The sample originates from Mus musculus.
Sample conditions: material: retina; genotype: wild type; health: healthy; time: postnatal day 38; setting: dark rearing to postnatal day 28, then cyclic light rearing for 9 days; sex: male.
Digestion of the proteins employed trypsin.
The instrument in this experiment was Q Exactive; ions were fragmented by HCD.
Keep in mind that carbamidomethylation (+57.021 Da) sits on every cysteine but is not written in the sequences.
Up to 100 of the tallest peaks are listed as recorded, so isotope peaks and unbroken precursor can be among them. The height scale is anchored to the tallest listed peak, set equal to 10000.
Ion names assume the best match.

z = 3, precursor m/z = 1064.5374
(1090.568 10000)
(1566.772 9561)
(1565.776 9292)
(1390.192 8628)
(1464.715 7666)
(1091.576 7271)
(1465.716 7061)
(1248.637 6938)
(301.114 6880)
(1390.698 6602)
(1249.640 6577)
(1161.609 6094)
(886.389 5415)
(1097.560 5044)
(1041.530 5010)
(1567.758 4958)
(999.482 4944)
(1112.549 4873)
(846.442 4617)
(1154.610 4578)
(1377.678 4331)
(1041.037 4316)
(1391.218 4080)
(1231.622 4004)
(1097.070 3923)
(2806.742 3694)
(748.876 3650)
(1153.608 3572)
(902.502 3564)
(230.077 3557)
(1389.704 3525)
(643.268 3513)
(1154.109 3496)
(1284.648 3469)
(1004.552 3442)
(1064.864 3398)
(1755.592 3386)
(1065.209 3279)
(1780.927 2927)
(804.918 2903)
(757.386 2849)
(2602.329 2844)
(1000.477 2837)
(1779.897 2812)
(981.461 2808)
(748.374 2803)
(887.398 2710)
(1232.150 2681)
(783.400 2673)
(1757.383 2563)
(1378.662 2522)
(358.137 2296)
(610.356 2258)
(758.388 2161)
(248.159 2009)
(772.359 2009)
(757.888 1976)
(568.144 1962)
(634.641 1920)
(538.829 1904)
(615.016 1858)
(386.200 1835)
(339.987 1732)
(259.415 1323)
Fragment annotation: 230.077 [DGG internal]; 248.159 [y2]; 301.114 [DGGA internal]; 643.268 [b8]; 783.400 [y15(2+)]; 886.389 [b11]; 887.398 [b11 isotope]; 902.502 [y8]; 981.461 [b12-18]; 999.482 [b12]; 1000.477 [b12 isotope]; 1090.568 [y10]; 1091.576 [y10 isotope]; 1097.070 [y21(2+)]; 1112.549 [b13]; 1153.608 [y22(2+)]; 1154.109 [y22(2+) isotope]; 1154.610 [y22(2+) 2nd isotope]; 1161.609 [y11]; 1231.622 [y12-17]; 1248.637 [y12]; 1249.640 [y12 isotope]; 1284.648 [b15]; 1377.678 [y13]; 1389.704 [y28(2+)]; 1464.715 [y14]; 1465.716 [y14 isotope]; 1565.776 [y15]; 1566.772 [y15 isotope]; 1779.897 [y17]
Candidate peptides:
* IDGGAGGDSGVLLTAQTITSESASTTTTTHITK - 0.90
Molecular formula: C132H223N37O54 | Calculated monoisotopic mass: 3190.5841 Da | Error: +2.0 ppm | Intensity explained: 58% | Backbone bonds with an ion: 15 of 32